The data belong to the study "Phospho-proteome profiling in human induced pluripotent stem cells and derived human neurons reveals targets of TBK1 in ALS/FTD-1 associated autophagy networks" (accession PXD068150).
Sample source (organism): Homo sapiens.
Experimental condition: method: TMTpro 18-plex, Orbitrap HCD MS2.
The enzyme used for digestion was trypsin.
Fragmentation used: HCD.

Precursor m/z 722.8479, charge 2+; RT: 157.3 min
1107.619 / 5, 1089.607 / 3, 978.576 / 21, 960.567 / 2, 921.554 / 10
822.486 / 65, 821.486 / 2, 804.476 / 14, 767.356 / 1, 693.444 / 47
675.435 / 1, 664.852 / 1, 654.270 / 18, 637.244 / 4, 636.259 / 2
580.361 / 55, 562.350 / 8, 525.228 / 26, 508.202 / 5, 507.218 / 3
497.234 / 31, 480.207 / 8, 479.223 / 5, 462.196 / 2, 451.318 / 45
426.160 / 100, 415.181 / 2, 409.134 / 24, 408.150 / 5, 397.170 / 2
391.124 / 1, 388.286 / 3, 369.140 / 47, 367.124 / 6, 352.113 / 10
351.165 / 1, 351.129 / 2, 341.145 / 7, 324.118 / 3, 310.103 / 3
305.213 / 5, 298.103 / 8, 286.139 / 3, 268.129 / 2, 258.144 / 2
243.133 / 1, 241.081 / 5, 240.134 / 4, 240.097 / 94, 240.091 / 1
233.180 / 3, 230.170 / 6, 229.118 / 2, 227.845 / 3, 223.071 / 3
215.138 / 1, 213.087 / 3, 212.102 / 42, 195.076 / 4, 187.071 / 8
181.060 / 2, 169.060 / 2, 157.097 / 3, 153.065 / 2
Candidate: (+42.01)-S(+79.97)QEGVELEK(+304.21)
Confidence: 99%
PTMs: acetylation on the N-terminus, phosphorylation on S1 and a TMTpro tag on K9
Monoisotopic mass: 1443.6819 Da
Share of listed intensity explained: 73%
Backbone bonds with an ion: 7 of 8
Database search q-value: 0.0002
From protein: Shiftless antiviral inhibitor of ribosomal frameshifting protein (SHFL, Q9NUL5)
Protein positions: 2-10
Measured neutral mass: 1443.681 Da
Stretches of unproven order: S1-Q2
Fragment matches: {"426.160": "b4-H3PO4", "240.097": "b2-H3PO4", "822.486": "y4", "580.361": "y2", "693.444": "y3", "369.140": "b3-H3PO4", "451.318": "y1", "525.228": "b5-H3PO4", "978.576": "y6", "654.270": "b6-H3PO4", "804.476": "y4-H2O", "921.554": "y5", "562.350": "y2-H2O", "187.071": "int. EG", "1107.619": "y7", "305.213": "tag ion", "286.139": "int. EGV", "1089.607": "y7-H2O", "157.097": "int. GV", "960.567": "y6-H2O", "415.181": "int. EGVE", "169.060": "int. EG-H2O", "229.118": "int. VE", "268.129": "int. EGV-H2O", "215.138": "int. EL-CO", "767.356": "b7-H3PO4", "243.133": "int. EL", "675.435": "y3-H2O"}